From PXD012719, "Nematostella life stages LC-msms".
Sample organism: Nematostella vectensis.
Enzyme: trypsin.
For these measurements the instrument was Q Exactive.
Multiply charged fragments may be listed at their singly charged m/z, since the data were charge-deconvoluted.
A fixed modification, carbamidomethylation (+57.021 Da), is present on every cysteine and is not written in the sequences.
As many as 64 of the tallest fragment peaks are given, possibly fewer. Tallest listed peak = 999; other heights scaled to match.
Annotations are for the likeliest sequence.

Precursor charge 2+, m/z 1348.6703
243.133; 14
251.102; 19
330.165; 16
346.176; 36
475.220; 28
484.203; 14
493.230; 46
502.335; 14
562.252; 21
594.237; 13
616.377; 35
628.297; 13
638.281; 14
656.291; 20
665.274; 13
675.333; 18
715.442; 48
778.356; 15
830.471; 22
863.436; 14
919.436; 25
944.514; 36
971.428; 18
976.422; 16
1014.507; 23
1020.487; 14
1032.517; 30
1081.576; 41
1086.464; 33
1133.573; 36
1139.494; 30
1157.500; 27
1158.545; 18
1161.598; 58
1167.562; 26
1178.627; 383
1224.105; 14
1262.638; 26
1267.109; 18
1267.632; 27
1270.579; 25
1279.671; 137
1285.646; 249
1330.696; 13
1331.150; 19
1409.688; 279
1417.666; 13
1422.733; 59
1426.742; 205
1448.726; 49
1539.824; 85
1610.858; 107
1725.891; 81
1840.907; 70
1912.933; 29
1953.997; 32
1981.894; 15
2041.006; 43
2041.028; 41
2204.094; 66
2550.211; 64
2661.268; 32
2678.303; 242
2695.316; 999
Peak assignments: int LE (243.13), b2 (251.10), int SLE (330.17), b3-H2O (346.18), b4-H2O (475.22), b4 (493.23), y4 (502.34), y5 (616.38), a5 (628.30), b5-H2O (638.28), b5 (656.29), y6 (715.44), y7 (830.47), y8 (944.51), b8 (971.43), y9 (1081.58), b9 (1086.46), b10-H2O (1139.49), b10 (1157.50), y10-NH3 (1161.60), y10 (1178.63), y11-NH3 (1262.64), b11 (1270.58), y11 (1279.67), y12 (1426.74), y13 (1539.82), y14 (1610.86), y15 (1725.89), y16 (1840.91), y17 (1954.00), b17 (1981.89), y18 (2041.03), y19 (2204.09), b22 (2550.21)
Rank 1: YSLEYSLDDAIFTPHNDVNNKLK
Match probability: 90%
PTMs: none
Elemental formula: C121H182N30O40
Monoisotopic mass: 2695.3130 Da
Precursor error: +4.9 ppm
Explained intensity: 44%
Cleavages seen: 18 of 22
Precursor neutral mass: 2695.326 Da
Order not shown by the fragments: Y1-S2, L3-E4, N20-L22